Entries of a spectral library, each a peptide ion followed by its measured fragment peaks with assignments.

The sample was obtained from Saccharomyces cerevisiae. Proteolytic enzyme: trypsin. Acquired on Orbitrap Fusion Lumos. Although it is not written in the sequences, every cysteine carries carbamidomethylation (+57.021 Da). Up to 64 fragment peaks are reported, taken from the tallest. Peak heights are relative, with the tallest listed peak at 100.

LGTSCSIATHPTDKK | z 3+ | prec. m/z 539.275
110.071 <19%> <immonium H>
118.032 <10%>
129.102 <39%> <y1-18>
130.086 <9%> <y1-17>
143.118 <11%> <a2>
147.113 <24%> <y1>
159.113 <12%>
171.113 <25%> <b2>
178.260 <10%>
248.069 <9%> <internal SC>
249.134 <10%>
257.197 <8%> <y2-18>
272.160 <10%> <b3>
275.208 <58%> <y2>
315.617 <9%>
341.181 <7%> <b4-18>
357.184 <27%>
442.228 <9%> <internal PTDK>
449.242 <10%> <y8^2+>
476.570 <14%>
477.923 <16%>
482.572 <7%> <y13^3+>
489.758 <9%>
495.577 <19%>
505.783 <7%> <y9^2+>
522.239 <11%>
527.268 <10%>
533.271 <37%> <p-18^3+>
549.300 <23%> <y10^2+>
562.945 <12%>
570.323 <11%> <y5-18>
588.335 <69%> <y5>
623.279 <11%>
629.317 <53%> <y11^2+>
662.304 <13%> <b13-18^2+>
663.829 <12%> <y12-18^2+>
664.332 <13%> <y12-18^2+ 13C>
670.301 <8%>
671.305 <9%> <b13^2+>
672.833 <71%> <y12^2+>
714.352 <9%> <y13-18^2+>
716.384 <17%>
723.356 <43%> <y13^2+>
725.397 <14%> <y6>
734.359 <8%>
742.862 <36%> <y14-18^2+>
751.867 <100%> <y14^2+>
820.416 <7%>
823.394 <10%>
826.442 <20%> <y7>
843.916 <18%>
849.416 <12%>
850.419 <13%>
860.394 <8%>
865.378 <11%>
891.454 <18%>
897.478 <45%> <y8>
915.398 <9%>
969.489 <11%>
983.429 <11%>
1010.568 <11%> <y9>
1070.464 <12%>
1097.599 <20%> <y10>
1228.520 <15%>
Reliability: very strong